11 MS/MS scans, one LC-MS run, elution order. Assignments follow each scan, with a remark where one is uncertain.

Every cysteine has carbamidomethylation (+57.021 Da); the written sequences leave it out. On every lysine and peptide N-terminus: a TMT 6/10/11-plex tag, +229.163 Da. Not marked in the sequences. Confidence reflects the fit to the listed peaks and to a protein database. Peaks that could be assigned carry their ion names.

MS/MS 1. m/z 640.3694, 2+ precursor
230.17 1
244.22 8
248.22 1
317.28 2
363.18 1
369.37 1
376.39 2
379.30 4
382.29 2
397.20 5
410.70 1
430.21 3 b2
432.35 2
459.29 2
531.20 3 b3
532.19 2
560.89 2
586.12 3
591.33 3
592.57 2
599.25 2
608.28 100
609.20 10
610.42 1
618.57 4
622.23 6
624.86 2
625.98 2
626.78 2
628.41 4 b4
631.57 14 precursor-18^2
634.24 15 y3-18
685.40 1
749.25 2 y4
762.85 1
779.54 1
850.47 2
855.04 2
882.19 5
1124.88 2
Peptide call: SITPEM(+15.99)K (medium)
Observed mass: 1278.724 Da

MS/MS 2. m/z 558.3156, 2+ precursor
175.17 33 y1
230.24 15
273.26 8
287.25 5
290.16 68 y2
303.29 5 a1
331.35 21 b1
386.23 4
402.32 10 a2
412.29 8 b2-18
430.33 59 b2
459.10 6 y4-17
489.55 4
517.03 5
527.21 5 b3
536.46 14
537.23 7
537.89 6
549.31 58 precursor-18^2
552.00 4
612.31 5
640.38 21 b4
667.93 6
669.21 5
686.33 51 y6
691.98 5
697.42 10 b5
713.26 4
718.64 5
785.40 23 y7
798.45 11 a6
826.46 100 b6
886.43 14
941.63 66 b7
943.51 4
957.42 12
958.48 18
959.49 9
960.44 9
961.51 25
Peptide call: TVPLGEDR (fairly high)
Monoisotopic mass: 1114.6185 Da | Precursor error: -1.7 ppm | Bonds covered: 7 of 7 | Observed mass: 1114.617 Da | Residues the ladder does not order: none

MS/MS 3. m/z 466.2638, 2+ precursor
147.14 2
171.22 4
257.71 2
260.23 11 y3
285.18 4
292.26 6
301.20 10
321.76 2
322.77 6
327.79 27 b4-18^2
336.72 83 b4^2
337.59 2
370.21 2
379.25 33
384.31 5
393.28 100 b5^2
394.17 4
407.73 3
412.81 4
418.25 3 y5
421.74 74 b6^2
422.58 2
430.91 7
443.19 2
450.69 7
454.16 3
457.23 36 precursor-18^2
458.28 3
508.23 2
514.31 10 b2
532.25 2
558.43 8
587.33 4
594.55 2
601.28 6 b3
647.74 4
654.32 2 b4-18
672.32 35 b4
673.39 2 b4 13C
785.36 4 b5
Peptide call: FHSALGA (medium)
Observed mass: 930.513 Da

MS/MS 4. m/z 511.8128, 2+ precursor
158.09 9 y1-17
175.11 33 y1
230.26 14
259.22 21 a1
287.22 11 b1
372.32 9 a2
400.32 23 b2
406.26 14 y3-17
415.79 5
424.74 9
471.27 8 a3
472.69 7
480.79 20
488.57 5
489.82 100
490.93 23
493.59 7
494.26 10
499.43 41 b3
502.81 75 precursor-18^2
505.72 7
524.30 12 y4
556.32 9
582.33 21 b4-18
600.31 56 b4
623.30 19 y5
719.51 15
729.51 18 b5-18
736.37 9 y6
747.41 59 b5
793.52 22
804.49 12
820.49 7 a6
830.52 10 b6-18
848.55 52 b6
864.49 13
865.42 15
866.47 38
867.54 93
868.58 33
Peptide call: GLVTFTR (fairly high)
Monoisotopic mass: 1021.6123 Da | Precursor error: -1.2 ppm | Bonds covered: 6 of 6 | Observed mass: 1021.611 Da | Residues the ladder does not order: none

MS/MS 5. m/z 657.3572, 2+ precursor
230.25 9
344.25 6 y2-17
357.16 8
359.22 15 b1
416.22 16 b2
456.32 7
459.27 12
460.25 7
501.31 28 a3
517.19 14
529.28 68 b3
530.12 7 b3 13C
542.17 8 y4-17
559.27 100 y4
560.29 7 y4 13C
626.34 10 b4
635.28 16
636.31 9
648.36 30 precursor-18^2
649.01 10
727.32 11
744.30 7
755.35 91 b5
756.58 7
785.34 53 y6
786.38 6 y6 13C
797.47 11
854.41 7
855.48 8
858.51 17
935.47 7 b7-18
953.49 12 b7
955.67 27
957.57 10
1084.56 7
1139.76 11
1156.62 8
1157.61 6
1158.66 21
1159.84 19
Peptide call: EGIPEPTWR (high)
Monoisotopic mass: 1312.6978 Da | Precursor error: +1.5 ppm | Bonds covered: 6 of 8 | Observed mass: 1312.700 Da | Residues the ladder does not order: P6-T7, W8-R9

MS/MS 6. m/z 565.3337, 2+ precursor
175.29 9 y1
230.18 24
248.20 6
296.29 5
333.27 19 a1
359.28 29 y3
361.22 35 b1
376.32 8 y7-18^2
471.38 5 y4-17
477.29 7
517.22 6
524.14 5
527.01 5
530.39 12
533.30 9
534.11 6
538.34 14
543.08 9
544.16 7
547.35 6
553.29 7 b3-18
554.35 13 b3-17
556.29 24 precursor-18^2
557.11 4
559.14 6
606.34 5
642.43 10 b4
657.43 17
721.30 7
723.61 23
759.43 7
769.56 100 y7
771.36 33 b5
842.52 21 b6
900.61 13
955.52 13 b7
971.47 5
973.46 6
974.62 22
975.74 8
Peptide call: MPLAEAIR (fairly high)
Monoisotopic mass: 1128.6528 Da | Precursor error: +0.0 ppm | Bonds covered: 5 of 7 | Observed mass: 1128.653 Da | Residues the ladder does not order: P2-A4

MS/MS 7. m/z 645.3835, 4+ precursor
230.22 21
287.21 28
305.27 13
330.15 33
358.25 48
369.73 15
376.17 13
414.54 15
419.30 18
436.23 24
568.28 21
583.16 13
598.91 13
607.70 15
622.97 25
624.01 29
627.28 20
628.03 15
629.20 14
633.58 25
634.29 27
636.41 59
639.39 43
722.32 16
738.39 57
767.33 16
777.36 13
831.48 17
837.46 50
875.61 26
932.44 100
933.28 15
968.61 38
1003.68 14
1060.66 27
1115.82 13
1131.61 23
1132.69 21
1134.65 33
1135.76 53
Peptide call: no reliable match
Observed mass: 2577.505 Da

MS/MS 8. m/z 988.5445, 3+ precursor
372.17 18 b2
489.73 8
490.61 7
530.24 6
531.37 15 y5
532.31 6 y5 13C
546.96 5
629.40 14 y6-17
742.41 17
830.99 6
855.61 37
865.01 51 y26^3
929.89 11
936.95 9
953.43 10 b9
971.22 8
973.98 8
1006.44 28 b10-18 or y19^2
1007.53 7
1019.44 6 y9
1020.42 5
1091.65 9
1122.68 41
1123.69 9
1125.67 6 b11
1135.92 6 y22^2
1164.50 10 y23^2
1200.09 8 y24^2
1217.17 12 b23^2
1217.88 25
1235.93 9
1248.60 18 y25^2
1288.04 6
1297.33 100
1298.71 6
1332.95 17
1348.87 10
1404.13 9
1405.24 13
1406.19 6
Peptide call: AAPPAGGSDATPGLLVALRPFEDVAVSR (fairly high)
Monoisotopic mass: 2962.6079 Da | Precursor error: +1.3 ppm | Bonds covered: 9 of 27 | Observed mass: 2962.612 Da | Residues the ladder does not order: A1-A2, G7-D9, A10-T11, P12-R19, P20-D23, V24-R28

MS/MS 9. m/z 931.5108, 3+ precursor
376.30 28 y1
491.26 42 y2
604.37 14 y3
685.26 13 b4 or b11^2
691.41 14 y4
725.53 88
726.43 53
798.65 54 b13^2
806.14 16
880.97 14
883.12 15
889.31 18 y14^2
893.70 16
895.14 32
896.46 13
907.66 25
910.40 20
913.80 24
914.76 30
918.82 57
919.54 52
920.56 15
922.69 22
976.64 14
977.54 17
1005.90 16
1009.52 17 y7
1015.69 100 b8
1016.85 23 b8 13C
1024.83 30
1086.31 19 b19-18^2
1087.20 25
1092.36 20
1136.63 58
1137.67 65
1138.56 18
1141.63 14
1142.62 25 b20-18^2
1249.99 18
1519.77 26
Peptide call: TILQSSGVPQELLSTACSSIDK (fairly high)
Monoisotopic mass: 2791.5043 Da | Precursor error: +2.2 ppm | Bonds covered: 7 of 21 | Observed mass: 2791.511 Da | Residues the ladder does not order: T1-V8, P9-L13, S14-T15, A16-S18

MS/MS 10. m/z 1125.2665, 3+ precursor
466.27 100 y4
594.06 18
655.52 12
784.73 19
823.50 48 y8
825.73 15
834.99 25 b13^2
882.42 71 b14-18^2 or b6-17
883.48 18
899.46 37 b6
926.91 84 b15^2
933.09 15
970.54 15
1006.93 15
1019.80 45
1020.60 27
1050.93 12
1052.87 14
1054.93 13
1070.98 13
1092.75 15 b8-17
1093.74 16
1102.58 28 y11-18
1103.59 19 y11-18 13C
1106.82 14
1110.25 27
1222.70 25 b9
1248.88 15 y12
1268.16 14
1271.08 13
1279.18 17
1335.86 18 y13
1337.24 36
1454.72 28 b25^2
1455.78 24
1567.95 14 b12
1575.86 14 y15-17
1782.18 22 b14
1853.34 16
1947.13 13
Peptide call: EALQDLPLLDTETLAWSQPTVTGAQPPPR (fairly high)
Monoisotopic mass: 3372.7768 Da | Precursor error: +0.3 ppm | Bonds covered: 10 of 28 | Observed mass: 3372.778 Da | Residues the ladder does not order: E1-L6, P7-L9, D10-E12, Q18-V21, T22-Q25, P26-R29

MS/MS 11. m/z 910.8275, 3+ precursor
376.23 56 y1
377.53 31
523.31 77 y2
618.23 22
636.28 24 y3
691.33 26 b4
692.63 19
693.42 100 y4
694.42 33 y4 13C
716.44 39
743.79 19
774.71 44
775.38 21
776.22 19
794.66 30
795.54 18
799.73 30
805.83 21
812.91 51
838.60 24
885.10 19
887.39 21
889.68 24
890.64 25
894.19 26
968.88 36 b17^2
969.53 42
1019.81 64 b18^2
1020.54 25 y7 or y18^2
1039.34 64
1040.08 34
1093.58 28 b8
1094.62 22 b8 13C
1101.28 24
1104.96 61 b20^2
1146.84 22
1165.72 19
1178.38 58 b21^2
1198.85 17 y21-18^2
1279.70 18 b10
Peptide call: SLTCSESVDATSVGSLLTGLFK (fairly high)
Monoisotopic mass: 2729.4563 Da | Precursor error: +1.6 ppm | Bonds covered: 8 of 21 | Observed mass: 2729.461 Da | Residues the ladder does not order: S1-C4, S5-V8, D9-A10, T11-L17

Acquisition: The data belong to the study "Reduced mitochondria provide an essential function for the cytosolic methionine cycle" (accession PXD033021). Sample from Paratrimastix pyriformis. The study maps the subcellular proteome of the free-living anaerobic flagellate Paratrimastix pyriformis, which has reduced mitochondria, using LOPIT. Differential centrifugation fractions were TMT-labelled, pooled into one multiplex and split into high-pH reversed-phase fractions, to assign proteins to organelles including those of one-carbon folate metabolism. Recorded for this sample: material: cells; tmt channels: differential centrifugation subcellular fractions (LOPIT). The protease used was trypsin. Setup: Orbitrap Fusion, CID. MS2 resolution: low (0.5 m/z tolerance).